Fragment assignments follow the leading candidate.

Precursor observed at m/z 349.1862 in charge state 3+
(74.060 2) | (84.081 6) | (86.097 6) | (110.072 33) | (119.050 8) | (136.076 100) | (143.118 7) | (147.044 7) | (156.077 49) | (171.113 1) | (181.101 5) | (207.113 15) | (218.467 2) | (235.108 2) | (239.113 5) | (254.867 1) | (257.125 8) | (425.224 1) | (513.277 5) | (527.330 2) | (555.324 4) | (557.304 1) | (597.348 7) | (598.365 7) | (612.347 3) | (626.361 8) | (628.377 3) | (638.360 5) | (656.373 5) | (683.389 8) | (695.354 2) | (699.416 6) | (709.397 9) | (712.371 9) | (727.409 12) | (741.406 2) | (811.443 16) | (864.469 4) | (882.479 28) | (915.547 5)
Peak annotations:
y1 +H: 156.077
y2 +T: 257.125
y5 +RAI: 597.348
y6 +D: 712.371
y7 +V: 811.443
y8 +A: 882.479
b2 +YA: 235.108
y2-H2O: 239.113
y6-NH3: 695.354
y8-H2O: 864.469
a2: 207.113
AV-CO internal: 143.118
AV internal: 171.113
T immonium: 74.060
L/I immonium: 86.097
H immonium: 110.072
Y immonium: 136.076
ID: YAVDRAITH - 0.95 / YAVERAVTH - 0.05
Modified residues: none
Chemical formula: C46H72N14O14
Precursor mass error: +1.5 ppm
Protein match: Heterogeneous nuclear ribonucleoprotein L (HNRNPL, P14866)
Residues: 430-438
Observed mass: 1044.537 Da
Order not shown by the fragments: R5-I7

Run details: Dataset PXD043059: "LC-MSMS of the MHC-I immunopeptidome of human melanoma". The sample was prepared from Homo sapiens. Recorded for this sample: extract: MHC class I immunoprecipitated peptides. Peptides analyzed as is, no protease digest. Recorded on orbitrap.